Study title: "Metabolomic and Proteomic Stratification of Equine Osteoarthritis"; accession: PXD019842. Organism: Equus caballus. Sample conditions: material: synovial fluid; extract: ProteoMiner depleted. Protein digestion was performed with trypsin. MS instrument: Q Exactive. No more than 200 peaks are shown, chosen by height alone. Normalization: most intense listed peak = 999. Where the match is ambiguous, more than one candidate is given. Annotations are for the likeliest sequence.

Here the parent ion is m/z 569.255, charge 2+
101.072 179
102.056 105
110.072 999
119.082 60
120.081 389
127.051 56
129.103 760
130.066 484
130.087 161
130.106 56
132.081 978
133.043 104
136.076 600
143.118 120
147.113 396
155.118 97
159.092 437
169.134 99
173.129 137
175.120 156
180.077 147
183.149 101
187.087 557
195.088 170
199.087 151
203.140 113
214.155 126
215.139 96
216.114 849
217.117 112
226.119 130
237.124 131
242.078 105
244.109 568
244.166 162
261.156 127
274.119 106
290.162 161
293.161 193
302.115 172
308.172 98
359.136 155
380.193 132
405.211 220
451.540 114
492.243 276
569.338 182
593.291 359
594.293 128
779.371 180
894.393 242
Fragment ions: y1-H2O+ 129.10 | y1-NH3+ 130.09 | y1-H2O+ isotope 130.11 | y1+ 147.11 | imm. W 159.09 | a2+ 216.11 | a2+ isotope 217.12 | b2+ 244.11 | y2+ 261.16 | b3+ 359.14 | y4+ 405.21 | y5+ 492.24 | y6+ 593.29 | y6+ isotope 594.29 | y7+ 779.37 | y8+ 894.39
Rank 1: GWDWTSGSNK
Assignment confidence: near certain
Not ruled out: none
Modifications: none
Elemental formula: C50H68N14O17
Monoisotopic mass: 1136.4887 Da
Share of listed intensity explained: 39%
Backbone bonds with an ion: 7 of 9
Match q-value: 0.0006
Measured neutral mass: 1136.495 Da